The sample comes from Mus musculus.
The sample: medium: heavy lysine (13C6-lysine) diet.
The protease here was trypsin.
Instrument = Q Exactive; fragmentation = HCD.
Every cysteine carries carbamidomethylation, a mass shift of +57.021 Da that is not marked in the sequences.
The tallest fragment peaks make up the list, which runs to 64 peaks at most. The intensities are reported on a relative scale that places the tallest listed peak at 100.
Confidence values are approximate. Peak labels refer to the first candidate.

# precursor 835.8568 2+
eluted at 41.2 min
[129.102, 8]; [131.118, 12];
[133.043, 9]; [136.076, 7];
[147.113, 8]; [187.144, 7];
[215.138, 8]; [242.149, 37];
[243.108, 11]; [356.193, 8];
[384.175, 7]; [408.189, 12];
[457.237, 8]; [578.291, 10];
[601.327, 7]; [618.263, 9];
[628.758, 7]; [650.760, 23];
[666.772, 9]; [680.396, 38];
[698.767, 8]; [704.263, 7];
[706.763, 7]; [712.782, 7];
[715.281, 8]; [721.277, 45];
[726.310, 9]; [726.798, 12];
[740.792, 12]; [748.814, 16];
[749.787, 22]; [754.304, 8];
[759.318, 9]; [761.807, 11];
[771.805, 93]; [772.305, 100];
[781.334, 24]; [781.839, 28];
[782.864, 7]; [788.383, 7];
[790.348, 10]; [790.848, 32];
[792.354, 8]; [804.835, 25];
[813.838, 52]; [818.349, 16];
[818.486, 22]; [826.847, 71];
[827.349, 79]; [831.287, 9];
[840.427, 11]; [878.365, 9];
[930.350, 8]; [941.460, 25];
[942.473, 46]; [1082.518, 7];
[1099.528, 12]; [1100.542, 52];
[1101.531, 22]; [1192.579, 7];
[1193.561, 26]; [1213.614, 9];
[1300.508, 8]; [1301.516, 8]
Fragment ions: 827.349 is prec-NH3^2+ | 826.847 is prec-H2O^2+ | 242.149 is b2 | 650.760 is y11^2+ | 408.189 is y3 | 840.427 is y7 | 578.291 is y5 | 831.287 is b7 | 133.043 is immonium C(cam) | 930.350 is b8 | 715.281 is y12^2+ | 1301.516 is y11 iso1 | 1300.508 is y11 | 147.113 is y1 | 129.102 is y1-H2O | 706.763 is y12-NH3^2+ | 136.076 is immonium Y
Suggested sequence: IQESYGDVYGICTK with a calcium ion in place of two protons (+37.947 Da); the site is not settled - 45%